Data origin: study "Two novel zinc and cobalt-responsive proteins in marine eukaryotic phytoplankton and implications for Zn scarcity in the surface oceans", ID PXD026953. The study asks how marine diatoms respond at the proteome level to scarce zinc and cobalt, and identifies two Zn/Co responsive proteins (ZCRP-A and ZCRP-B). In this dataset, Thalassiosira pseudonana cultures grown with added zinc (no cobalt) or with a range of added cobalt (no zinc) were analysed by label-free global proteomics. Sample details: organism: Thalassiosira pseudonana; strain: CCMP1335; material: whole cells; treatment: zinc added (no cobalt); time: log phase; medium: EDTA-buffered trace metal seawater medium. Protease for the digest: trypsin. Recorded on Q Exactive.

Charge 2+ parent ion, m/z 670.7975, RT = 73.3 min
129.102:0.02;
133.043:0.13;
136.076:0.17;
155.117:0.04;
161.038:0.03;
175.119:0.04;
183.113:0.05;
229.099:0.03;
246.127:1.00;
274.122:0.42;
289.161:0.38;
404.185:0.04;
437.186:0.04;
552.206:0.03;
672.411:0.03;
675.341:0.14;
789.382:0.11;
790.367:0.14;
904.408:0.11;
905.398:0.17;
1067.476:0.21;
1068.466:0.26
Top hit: C(+57.02)LYDNGTLDNR
P(correct): 0.99
PTMs: carbamidomethylation on C1 | Calculated monoisotopic mass: 1339.5827 Da | Precursor error: -1.7 ppm | Explained intensity: 78% | Backbone bonds with an ion: 7 of 10 | Neutral mass: 1339.580 Da | Order not fixed by the main ion series: C1-L2, G6-L8
Assignments:
a(1)	133.043
immonium Y	136.076
y(1)	175.119
a(2)	246.127
b(2)	274.122
y(2)	289.161
y(3)	404.185
b(3)	437.186
b(4)	552.206
y(6)	675.341
y(7)	789.382
y(8)	904.408
y(9)	1067.476